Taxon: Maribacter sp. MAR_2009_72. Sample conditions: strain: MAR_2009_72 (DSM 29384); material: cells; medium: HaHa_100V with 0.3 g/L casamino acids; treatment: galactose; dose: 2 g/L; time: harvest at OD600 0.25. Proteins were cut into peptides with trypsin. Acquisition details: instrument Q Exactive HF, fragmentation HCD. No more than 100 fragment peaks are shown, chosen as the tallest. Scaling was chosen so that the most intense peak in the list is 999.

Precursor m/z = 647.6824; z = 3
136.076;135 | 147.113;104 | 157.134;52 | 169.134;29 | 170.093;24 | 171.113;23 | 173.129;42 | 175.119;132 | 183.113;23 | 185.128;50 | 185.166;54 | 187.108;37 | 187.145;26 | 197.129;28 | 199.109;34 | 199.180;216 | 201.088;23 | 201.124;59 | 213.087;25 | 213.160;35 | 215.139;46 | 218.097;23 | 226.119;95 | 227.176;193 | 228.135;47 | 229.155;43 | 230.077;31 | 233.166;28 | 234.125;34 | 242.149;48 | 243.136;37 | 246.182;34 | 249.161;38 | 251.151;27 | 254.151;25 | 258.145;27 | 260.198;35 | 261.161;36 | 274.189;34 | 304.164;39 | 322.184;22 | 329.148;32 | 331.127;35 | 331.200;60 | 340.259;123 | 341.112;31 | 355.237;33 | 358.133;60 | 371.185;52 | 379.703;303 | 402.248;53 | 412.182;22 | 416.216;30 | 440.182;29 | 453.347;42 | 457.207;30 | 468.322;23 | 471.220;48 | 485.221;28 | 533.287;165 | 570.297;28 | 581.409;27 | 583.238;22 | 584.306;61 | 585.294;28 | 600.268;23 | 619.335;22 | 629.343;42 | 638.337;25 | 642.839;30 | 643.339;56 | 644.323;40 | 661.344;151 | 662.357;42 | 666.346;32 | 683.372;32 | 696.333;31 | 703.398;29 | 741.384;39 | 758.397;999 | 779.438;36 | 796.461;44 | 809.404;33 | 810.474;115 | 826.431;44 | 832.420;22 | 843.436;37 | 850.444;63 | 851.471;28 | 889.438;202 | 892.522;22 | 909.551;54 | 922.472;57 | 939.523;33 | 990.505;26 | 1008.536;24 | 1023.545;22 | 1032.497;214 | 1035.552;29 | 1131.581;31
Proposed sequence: IILIQNDVE(me)MPQMQVR, good, 90%
Calculated monoisotopic mass: 1940.0223 Da; Mass error: +1.6 ppm; Explained intensity: 60%; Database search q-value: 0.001; Measured neutral mass: 1940.025 Da; Residues the ladder does not order: N6-D7
Explained peaks:
175.119 y1
199.180 a2
215.139 VE(me)-CO internal
226.119 PQ internal
227.176 b2
228.135 QV internal
230.077 ND internal
242.149 IQ internal
243.136 VE(me) internal
274.189 y2
329.148 NDV internal
340.259 b3
355.237 LIQ internal
358.133 QND internal
371.185 y6-NH3²⁺
379.703 y6²⁺
402.248 y3
453.347 b4
457.207 QNDV internal
468.322 ILIQ internal
471.220 IQND internal
485.221 PQMQ internal
533.287 y4
581.409 b5
644.323 y5-NH3
661.344 y5
758.397 y6
810.474 b7
889.438 y7
892.522 b8-NH3
909.551 b8
1032.497 y8
1131.581 y9